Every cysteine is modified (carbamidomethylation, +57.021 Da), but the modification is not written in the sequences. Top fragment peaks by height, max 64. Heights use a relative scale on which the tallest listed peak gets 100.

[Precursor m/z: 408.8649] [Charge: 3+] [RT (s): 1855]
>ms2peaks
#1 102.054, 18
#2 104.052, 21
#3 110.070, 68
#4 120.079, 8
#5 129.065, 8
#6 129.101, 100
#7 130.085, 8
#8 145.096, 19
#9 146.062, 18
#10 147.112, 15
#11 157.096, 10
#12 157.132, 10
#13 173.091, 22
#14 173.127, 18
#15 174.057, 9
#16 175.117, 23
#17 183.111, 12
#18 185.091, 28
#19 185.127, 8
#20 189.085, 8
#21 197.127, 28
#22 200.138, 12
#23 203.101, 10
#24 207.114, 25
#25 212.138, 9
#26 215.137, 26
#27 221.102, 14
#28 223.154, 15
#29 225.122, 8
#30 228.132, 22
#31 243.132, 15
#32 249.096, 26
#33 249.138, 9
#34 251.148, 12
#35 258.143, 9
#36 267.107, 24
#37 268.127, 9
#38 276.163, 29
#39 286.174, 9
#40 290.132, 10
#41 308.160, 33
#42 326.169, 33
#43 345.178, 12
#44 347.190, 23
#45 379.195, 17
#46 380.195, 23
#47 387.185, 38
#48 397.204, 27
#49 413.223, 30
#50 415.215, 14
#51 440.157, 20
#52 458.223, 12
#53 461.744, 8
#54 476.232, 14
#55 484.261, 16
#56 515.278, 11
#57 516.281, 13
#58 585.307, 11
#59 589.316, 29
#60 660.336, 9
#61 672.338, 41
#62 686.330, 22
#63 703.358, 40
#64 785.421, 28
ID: [Acetyl]-MEHLSTAHTR, near certain
Modified residues: acetylation on the N-terminus
Chemical formula: C50H81N17O17S
Explained intensity: 29%
Order not fixed by the main ion series: none
Fragment annotation: 102.054 [E immonium]; 104.052 [M immonium]; 110.070 [H immonium]; 146.062 [a1]; 174.057 [b1]; 175.117 [y1]; 207.114 [y3++]; 276.163 [y2]; 413.223 [y3]; 440.157 [b3]; 461.744 [y8++]; 484.261 [y4]; 585.307 [y5]; 672.338 [y6]; 785.421 [y7]

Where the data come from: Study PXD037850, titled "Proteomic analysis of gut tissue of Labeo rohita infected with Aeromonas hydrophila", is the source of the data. Source organism: Labeo rohita. Recorded for this sample: material: intestine tissue; treatment: vehicle (PBS injection); time: 48 hours post infection. Digested with trypsin. Recorded with HCD fragmentation (instrument: Orbitrap Fusion).